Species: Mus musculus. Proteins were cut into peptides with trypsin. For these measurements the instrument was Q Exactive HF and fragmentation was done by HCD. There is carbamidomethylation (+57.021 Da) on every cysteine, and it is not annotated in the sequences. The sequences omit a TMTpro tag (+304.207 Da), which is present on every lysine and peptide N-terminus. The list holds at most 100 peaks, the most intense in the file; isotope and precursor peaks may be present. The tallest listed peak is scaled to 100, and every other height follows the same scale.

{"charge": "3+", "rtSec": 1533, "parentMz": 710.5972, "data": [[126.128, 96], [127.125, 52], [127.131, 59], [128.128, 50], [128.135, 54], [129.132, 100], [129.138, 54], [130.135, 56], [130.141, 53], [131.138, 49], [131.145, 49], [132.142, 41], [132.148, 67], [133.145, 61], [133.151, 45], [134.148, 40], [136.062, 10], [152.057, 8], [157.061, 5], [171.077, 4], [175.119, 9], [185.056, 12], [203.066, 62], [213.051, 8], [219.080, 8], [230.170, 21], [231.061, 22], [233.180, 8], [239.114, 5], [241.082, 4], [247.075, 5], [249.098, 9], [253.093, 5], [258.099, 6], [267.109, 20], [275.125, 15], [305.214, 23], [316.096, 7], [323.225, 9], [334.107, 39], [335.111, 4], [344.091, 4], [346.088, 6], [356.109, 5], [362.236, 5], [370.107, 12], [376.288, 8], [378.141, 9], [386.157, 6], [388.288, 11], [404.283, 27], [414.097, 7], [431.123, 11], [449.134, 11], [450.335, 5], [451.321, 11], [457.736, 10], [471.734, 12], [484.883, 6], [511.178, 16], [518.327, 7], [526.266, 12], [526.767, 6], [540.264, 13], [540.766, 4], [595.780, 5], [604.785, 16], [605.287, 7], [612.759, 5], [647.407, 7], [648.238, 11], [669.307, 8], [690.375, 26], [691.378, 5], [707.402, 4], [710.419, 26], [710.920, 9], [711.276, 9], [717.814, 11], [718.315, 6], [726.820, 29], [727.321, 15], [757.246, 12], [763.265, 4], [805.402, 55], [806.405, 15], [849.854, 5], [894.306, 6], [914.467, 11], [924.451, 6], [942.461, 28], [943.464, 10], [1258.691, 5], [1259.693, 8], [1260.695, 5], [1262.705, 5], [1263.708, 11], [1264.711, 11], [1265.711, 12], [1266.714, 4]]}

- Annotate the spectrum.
  129.132 = tag reporter | 126.128 = tag reporter | 132.148 = tag reporter | 203.066 = y2-H3PO4 | 133.145 = tag reporter | 127.131 = tag reporter | 130.135 = tag reporter | 805.402 = b5 | 129.138 = tag reporter | 128.135 = tag reporter | 130.141 = tag reporter | 127.125 = tag reporter | 128.128 = tag reporter | 131.145 = tag reporter | 131.138 = tag reporter | 133.151 = tag reporter | 132.142 = tag reporter | 134.148 = tag reporter | 334.107 = y3-H3PO4 | 726.820 = b10^2+ | 942.461 = b6 | 404.283 = b1 | 690.375 = b4 | 305.214 = tag ion | 511.178 = int(HEED) | 604.785 = b8^2+ | 806.405 = b5 iso1 | 727.321 = b10^2+ iso1 | 540.264 = b7^2+ | 471.734 = b6^2+ | 717.814 = b10-H2O^2+ | 914.467 = a6 | 449.134 = y4-H3PO4 | 943.464 = b6 iso1 | 669.307 = b9^2+ | 376.288 = a1 | 518.327 = b2 | 605.287 = b8^2+ iso1 | 924.451 = b6-H2O | 718.315 = b10-H2O^2+ iso1 | 849.854 = b12^2+ | 691.378 = b4 iso1 | 595.780 = b8-H2O^2+ | 540.766 = b7^2+ iso1 | 335.111 = y3-H3PO4 iso1

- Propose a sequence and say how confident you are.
  1) VNGDDHHEEDMDMS(+79.97)D: 99%